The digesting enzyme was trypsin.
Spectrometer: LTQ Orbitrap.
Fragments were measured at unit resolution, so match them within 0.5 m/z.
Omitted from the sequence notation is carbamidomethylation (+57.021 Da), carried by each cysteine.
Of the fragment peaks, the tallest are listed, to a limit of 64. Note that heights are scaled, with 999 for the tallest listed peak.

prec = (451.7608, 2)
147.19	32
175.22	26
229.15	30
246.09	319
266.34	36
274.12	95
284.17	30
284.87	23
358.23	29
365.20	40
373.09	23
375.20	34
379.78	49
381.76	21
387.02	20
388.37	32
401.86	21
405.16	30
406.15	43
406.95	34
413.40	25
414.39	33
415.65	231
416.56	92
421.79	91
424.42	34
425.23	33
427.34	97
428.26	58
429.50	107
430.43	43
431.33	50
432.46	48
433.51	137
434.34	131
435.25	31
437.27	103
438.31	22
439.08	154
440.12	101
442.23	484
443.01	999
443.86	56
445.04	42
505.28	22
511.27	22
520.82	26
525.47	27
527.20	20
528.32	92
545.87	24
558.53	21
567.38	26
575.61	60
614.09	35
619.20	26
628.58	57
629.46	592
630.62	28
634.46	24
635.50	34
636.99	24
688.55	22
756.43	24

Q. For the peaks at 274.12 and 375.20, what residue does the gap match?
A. Difference 101.08, in line with threonine (T) (residue mass 101.05).

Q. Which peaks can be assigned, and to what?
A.
443.01,prec-H2O(2+)
629.46,y5
246.09,a2
274.12,b2
528.32,y4
365.20,y3
266.34,y2
375.20,b3
630.62,y5 13C
619.20,b5-H2O

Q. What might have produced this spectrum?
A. {"CITYVLK(+6.02)": "90%"}

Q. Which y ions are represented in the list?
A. y2, y3, y4 and y5.

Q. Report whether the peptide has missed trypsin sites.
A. None present.

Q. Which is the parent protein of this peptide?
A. Conserved oligomeric Golgi complex subunit 8 (COG8, Q04632), residues 532 to 538.

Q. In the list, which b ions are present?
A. b2 and b3.